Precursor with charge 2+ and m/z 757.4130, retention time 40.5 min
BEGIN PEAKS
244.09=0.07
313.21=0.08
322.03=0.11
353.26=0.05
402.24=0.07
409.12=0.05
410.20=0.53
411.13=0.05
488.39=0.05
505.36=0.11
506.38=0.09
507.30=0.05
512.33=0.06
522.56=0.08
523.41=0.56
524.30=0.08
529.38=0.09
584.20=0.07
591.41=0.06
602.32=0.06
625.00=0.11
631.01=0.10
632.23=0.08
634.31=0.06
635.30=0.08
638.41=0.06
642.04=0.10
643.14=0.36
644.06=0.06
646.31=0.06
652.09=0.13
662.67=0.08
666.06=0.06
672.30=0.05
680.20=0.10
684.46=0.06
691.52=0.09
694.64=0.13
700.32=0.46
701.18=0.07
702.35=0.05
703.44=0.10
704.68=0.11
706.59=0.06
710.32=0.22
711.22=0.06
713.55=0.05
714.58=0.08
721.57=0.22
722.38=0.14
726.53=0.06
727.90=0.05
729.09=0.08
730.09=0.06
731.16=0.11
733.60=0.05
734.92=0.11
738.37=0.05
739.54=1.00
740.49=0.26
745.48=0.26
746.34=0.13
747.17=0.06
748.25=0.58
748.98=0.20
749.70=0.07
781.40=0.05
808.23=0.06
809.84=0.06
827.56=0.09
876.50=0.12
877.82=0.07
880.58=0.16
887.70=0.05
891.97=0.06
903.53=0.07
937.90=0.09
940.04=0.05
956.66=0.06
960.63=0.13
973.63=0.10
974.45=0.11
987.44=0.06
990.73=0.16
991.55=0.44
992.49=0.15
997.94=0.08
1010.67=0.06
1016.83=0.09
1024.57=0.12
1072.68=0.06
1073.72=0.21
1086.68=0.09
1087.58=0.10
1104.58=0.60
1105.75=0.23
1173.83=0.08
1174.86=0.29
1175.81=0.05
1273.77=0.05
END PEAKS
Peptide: NPQTGK[+8.0142]EIDIPASK[+8.0142] (prob. 99%)
Modified residues: a heavy SILAC label on K6 and a heavy SILAC label on K14 | Matched intensity: 46% | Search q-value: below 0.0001 | Protein's organism: Staphylococcus aureus | Neutral mass: 1512.811 Da | Residues the ladder does not order: G5-K6, E7-I8, A12-K14
Peak annotations: 313.21 y3 | 410.20 y4 | 411.13 y4 isotope | 505.36 y5-H2O | 523.41 y5 | 524.30 y5 isotope | 634.31 b6 | 638.41 y6 | 643.14 y12-H2O++ | 652.09 y12++ | 700.32 y13++ | 745.48 b7-H2O | 746.34 b7-H2O isotope | 748.25 p-H2O++ | 876.50 b8 | 880.58 y8 | 973.63 b9-H2O | 974.45 b9-NH3 | 991.55 b9 | 992.49 b9 isotope | 1073.72 y10 | 1086.68 b10-H2O | 1087.58 b10-NH3 | 1104.58 b10 | 1105.75 b10 isotope | 1174.86 y11 | 1175.81 y11 isotope

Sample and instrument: Source organism: Staphylococcus aureus subsp. aureus str. Newman. Protein digestion was performed with trypsin. Fragmentation = CID. Fragment tolerance: 0.5 m/z.